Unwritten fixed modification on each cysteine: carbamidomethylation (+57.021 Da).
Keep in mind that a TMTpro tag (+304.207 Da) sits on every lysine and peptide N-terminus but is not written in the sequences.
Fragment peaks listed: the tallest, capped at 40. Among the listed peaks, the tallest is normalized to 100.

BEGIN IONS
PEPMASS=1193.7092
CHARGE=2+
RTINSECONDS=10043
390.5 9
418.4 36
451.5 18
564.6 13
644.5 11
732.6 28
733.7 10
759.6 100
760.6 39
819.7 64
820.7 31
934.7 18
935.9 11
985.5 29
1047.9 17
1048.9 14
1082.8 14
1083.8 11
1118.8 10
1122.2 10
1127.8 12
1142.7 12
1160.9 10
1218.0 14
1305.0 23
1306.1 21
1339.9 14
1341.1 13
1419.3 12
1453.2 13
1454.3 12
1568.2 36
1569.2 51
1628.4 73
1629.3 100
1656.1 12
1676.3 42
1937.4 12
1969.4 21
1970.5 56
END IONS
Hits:
* LPEDPLLSGLLDSPALK - very strong, 99%
PTMs: only the fixed ones; Molecular formula: C97[13C]14H186N20[15N]4O32; Calculated monoisotopic mass: 2385.4016 Da; Error: +0.9 ppm; Share of listed intensity explained: 69%; Bond coverage: 12 of 16; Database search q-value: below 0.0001; Source protein: Fatty acid synthase (FASN, P49327); Residues: 1209-1225; Neutral mass: 2385.404 Da
Explained peaks: 759.6 [b4], 1628.4 [y13], 819.7 [y5], 760.6 [b4 M+1], 1568.2 [b12], 418.4 [b1], 820.7 [y5 M+1], 985.5 [y16 2+], 732.6 [y4], 1305.0 [y10], 1306.1 [y10 M+1], 1969.4 [y16], 451.5 [y1], 934.7 [y6], 1047.9 [y7], 1048.9 [y7 M+1], 1218.0 [y9], 1082.8 [b7], 1339.9 [b10], 564.6 [y2], 1453.2 [b11], 1341.1 [b10 M+1], 1454.3 [b11 M+1], 1083.8 [b7 M+1], 935.9 [y6 M+1], 644.5 [b3], 1160.9 [y8], 733.7 [y4 M+1], 390.5 [a1]

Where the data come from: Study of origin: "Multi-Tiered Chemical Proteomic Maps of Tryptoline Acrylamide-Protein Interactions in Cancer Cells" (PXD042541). The sample comes from Homo sapiens. Human cancer cells treated with alkynylated stereoprobes; labelled proteins enriched and analysed by multiplexed chemoproteomic LC-MS/MS on Orbitrap Fusion/Eclipse. Experimental condition: strain: Ramos; material: cells. The proteins had been digested by trypsin. Precursor fragmentation: CID. Expect fragment mass errors of up to 0.5 m/z.